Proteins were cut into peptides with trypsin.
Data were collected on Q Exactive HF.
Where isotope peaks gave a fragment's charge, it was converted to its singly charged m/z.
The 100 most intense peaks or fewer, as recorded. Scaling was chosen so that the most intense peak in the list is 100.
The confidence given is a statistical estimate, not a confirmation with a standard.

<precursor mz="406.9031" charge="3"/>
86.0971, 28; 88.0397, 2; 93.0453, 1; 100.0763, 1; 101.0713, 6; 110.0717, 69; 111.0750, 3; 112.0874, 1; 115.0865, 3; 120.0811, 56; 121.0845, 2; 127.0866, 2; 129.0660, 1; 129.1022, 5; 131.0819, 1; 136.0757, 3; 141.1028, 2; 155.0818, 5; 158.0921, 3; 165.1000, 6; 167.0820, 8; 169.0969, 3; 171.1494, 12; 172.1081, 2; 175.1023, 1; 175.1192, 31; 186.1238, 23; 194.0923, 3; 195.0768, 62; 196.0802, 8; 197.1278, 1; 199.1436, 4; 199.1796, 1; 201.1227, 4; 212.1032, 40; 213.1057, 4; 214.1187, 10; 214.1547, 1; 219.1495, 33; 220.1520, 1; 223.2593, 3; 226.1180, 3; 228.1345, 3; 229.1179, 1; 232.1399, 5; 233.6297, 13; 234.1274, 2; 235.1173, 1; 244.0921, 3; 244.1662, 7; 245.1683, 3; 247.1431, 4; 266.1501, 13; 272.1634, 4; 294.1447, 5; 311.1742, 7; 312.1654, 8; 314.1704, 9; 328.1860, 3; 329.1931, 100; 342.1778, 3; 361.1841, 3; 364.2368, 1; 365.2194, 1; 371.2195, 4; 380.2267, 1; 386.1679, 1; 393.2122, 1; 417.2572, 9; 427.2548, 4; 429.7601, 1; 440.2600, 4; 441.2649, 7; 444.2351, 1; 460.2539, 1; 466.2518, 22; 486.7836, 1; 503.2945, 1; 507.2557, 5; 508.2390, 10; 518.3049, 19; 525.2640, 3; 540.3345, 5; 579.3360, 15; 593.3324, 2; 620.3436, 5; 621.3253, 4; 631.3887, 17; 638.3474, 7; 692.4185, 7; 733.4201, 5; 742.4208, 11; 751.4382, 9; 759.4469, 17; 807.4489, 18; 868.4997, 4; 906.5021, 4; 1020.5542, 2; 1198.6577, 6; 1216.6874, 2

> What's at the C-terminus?
R, arginine.

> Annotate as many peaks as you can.
y1 = 175.1192, y4 = 417.2572, y5 = 518.3049, y6 = 631.3887, y7 = 759.4469, y7^2 = 380.2267, y8^2 = 429.7601, y9^2 = 486.7836, b2 = 247.1431, b3 = 361.1841, b4 = 460.2539, y1-NH3 = 158.0921, y3-NH3^2 = 172.1081, y7-NH3 = 742.4208, y7-H2O^2 = 371.2195, a2 = 219.1495, internal NVQ = 342.1778, imm. L/I = 86.0971, imm. Q = 101.0713, imm. R-NH3 = 112.0874, imm. F = 120.0811, imm. F isotope = 121.0845, a2 isotope = 220.1520

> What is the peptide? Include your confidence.
FVNVQLTGGKR
Estimated probability: 99%
Other candidates: none

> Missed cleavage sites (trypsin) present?
1, located after K10.

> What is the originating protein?
40S ribosomal protein S30 (BJF96_g3801, A0AA45ANM9), residues 69 to 79.

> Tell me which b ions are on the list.
b2, b3 and b4.